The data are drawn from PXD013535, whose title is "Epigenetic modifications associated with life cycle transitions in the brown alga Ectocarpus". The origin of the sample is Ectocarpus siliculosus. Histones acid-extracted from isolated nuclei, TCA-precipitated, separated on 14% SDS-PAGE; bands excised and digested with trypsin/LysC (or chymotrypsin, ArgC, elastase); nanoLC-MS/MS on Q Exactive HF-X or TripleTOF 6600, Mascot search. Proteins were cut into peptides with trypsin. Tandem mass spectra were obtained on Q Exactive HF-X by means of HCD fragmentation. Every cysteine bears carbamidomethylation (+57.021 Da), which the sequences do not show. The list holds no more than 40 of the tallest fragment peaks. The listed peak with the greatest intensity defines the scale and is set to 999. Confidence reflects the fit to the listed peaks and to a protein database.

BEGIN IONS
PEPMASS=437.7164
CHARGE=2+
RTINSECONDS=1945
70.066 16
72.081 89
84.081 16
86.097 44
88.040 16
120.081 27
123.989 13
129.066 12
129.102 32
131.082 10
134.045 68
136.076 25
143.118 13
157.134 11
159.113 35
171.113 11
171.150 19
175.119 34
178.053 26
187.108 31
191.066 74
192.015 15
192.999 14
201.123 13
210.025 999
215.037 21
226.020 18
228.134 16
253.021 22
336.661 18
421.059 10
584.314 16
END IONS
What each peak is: y1 +D at 134.045 | y2 +G at 191.066 | b2 +SV at 187.108 | a2 at 159.113 | imm. V at 72.081 | imm. D at 88.040
Potential peptides: {"SVVQAAGAGD": 0.45}